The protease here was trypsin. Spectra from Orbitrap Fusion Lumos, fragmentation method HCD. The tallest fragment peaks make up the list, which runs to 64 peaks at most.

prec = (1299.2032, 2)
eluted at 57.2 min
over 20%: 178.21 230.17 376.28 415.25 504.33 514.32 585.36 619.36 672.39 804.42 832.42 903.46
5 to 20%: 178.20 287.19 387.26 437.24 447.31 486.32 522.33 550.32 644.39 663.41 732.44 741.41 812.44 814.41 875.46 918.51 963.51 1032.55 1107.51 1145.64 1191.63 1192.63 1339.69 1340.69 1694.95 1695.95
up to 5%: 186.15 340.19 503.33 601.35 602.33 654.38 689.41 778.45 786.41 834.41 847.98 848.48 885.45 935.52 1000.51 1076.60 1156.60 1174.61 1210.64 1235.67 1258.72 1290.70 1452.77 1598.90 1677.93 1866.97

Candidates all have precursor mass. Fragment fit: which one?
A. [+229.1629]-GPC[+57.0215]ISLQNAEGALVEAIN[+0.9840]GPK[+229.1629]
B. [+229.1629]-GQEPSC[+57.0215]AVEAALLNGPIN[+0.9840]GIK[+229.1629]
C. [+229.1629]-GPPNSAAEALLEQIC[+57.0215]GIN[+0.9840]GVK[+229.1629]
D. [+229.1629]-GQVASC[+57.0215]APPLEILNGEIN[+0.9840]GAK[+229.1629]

D. Compare the matched b and y ions: 2 for A, 4 for B, 2 for C and 23 for D.

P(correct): 0.99
Assigned peaks:
376.28: y_1
447.31: y_2
504.33: y_3
619.36: y_4
732.44: y_5
918.51: y_7
1032.55: y_8
1145.64: y_9
1258.72: y_10
1694.95: y_14
847.98: y_14^2
963.51: y_16^2
287.19: b_1
415.25: b_2
514.32: b_3
585.36: b_4
672.39: b_5
832.42: b_6
903.46: b_7
1000.51: b_8
1210.64: b_10
1339.69: b_11
1452.77: b_12
601.35: y_4-18
602.33: y_4-17
1677.93: y_14-17
654.38: b_5-18
814.41: b_6-18
885.45: b_7-18
1192.63: b_10-18
387.26: a_2
486.32: a_3
644.39: a_5
804.42: a_6
875.46: a_7
1290.70: parent-17^2
340.19: internal-PLE
437.24: internal-PPLE
550.32: internal-PPLEI
663.41: internal-PPLEIL
230.17: intact tag
848.48: y_14^2 13C
1340.69: b_11 13C